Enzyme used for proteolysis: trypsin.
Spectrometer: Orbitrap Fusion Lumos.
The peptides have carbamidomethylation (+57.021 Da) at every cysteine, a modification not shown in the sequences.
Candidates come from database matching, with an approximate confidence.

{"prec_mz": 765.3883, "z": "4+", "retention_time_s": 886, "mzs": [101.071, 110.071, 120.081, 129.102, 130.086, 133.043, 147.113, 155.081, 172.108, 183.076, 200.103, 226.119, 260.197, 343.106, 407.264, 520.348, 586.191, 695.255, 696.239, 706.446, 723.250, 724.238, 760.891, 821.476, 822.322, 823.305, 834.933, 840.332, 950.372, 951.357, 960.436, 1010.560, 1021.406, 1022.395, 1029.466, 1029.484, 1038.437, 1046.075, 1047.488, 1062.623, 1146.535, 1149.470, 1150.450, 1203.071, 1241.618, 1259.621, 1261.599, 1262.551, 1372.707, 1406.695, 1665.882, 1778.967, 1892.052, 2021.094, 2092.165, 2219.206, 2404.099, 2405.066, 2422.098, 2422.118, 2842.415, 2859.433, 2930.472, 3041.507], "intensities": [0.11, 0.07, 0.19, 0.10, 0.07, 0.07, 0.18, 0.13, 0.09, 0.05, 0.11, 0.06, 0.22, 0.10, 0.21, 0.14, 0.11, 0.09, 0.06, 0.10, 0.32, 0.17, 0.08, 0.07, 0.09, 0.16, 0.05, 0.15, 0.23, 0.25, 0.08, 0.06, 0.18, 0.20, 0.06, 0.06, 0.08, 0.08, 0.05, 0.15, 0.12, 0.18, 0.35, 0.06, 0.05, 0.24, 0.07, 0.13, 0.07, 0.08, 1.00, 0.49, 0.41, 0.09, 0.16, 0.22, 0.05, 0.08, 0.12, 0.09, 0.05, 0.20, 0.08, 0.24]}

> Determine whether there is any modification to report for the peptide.
The answer is no.

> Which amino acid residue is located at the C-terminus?
Lysine [K].

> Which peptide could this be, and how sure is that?
1. QACEDHVQAQILPFREDSLDSVLFLK, 99%

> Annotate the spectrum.
1665.882,y14
1778.967,y15
1892.052,y16
1150.450,b10-NH3
723.250,b6-H2O
951.357,b8-NH3
950.372,b8-H2O
2219.206,y19
260.197,y2
407.264,y3
1022.395,b9-NH3
2859.433,y24
120.081,imm. F
1021.406,b9-H2O
147.113,y1
1149.470,b10-H2O
724.238,b6-NH3
823.305,b7-NH3
840.332,b7
520.348,y4
1262.551,b11-H2O
200.103,b2
586.191,b5-H2O
101.071,a1
706.446,y6
343.106,b3-NH3
129.102,y1-H2O
822.322,b7-H2O
172.108,a2
2422.118,b21-H2O
2930.472,y25
1046.075,y18++
760.891,p-H2O++++
130.086,y1-NH3
821.476,y7
110.071,imm. H
133.043,imm. C(cam)
1010.560,y17++
183.076,b2-NH3
2842.415,y24-NH3

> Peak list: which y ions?
y1, y2, y3, y4, y6, y7, y14, y15, y16, y17, y18, y19, y24 and y25.